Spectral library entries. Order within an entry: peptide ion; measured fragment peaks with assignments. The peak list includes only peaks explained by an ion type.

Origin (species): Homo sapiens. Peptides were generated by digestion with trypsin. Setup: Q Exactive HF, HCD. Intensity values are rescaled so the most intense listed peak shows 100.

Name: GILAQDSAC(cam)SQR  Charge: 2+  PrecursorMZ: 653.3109
143.118 = 64 = a2
171.112 = 50 = b2
175.118 = 28 = y1
200.102 = 13 = AQ internal
244.092 = 10 = QD internal
284.196 = 50 = b3
355.233 = 14 = b4
390.209 = 19 = y3
467.194 = 20 = y8-H2O(2+)
550.240 = 24 = y4
621.276 = 17 = y5
708.306 = 56 = y6
823.333 = 82 = y7
934.370 = 24 = y8-NH3
951.392 = 90 = y8
1022.427 = 100 = y9
1135.516 = 22 = y10
Match probability: 99%

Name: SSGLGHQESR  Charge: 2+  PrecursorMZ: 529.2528
147.076 = 24 = a2
175.118 = 42 = y1
214.082 = 35 = b3-H2O
232.092 = 37 = b3
262.150 = 29 = y2
328.658 = 36 = y5(2+)
357.169 = 30 = y6(2+)
442.221 = 46 = y8(2+)
485.736 = 25 = y9(2+)
519.252 = 41 = y4
656.304 = 22 = y5
713.331 = 100 = y6
883.435 = 34 = y8
Match probability: 99%

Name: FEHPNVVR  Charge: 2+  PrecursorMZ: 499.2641
120.081 = 19 = imm(F)
158.092 = 3 = y1-NH3
175.119 = 15 = y1
212.102 = 5 = PN internal
235.118 = 3 = HP internal
249.098 = 5 = EH-H2O internal
249.122 = 9 = a2
267.108 = 8 = EH internal
292.678 = 7 = y5(2+)
311.171 = 6 = PNV internal
361.208 = 22 = y6(2+)
396.165 = 6 = b3-H2O
414.176 = 14 = b3
425.728 = 2 = y7(2+)
470.271 = 3 = y4-NH3
487.297 = 5 = y4
567.321 = 5 = y5-NH3
584.350 = 100 = y5
721.409 = 17 = y6
Match probability: 99%